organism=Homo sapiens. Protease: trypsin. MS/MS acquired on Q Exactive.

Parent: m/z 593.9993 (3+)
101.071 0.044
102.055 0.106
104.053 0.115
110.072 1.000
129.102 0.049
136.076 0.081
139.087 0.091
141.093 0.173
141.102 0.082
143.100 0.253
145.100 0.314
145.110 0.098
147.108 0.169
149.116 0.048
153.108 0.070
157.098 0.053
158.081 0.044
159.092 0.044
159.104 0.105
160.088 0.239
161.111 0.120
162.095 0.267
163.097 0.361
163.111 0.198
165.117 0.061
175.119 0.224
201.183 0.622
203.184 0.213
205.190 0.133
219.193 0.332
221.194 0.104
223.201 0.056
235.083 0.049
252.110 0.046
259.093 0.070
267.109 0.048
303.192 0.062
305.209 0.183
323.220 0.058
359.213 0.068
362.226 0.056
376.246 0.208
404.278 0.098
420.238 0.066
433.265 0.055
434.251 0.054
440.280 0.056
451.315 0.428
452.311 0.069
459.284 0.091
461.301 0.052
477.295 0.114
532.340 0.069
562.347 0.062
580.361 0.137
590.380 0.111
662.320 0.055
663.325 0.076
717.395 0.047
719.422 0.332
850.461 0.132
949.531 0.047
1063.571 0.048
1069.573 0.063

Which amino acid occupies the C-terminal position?
It is lysine (K).

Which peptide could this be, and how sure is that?
[iTRAQ8plex]-ATLEMVNHEK[iTRAQ8plex] 99%

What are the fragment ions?
imm(H) = 110.072; y1 = 451.315; b4 = 719.422; b1 = 376.246; whole tag = 305.209; y2 = 580.361; b5 = 850.461; imm(M) = 104.053; b2 = 477.295; b3 = 590.380; imm(E) = 102.055; b2-18 = 459.284; y3^2 = 359.213; y2-18 = 562.347; b7 = 1063.571; b6 = 949.531

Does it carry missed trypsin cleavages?
No site was missed.

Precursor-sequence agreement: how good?
Computed m/z 594.0010, giving -2.8 ppm error.